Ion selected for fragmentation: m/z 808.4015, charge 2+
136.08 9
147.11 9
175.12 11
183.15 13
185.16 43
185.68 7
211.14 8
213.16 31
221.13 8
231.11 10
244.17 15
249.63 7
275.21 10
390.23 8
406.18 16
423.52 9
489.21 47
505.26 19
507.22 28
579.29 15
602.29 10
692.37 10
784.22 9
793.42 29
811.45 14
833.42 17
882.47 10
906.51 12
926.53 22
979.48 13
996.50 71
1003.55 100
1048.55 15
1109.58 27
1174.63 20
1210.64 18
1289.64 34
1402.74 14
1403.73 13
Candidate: [-17.0265]-QFFTLYNTLDDKK (99%)
Modified residues: cyclisation to pyroglutamate on the N-terminus
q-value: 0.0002
Protein match: Coiled-coil domain-containing protein 93 (CCDC93, Q567U6)
Taxon: Homo sapiens
Precursor neutral mass: 1614.788 Da
Identified fragments:
- immonium Y, 136.08
- y1, 147.11
- a2, 231.11
- y2, 275.21
- y3, 390.23
- b3, 406.18
- b4-H2O, 489.21
- y4, 505.26
- b4, 507.22
- b5-H2O, 602.29
- y8-NH3, 979.48
- y8, 996.50
- y9, 1109.58
- y10, 1210.64

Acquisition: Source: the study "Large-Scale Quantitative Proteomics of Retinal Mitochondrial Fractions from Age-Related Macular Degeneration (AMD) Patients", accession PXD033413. The analysed material came from Homo sapiens. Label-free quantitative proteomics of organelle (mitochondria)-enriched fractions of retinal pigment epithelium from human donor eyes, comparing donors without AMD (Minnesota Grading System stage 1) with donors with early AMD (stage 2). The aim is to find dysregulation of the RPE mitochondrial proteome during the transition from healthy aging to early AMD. Conditions of this sample: material: retinal pigment epithelium, organelle-enriched fraction; clinical group: no AMD (Minnesota Grading System stage 1). The peptides result from digestion with trypsin. Spectrometer: Orbitrap Fusion Lumos.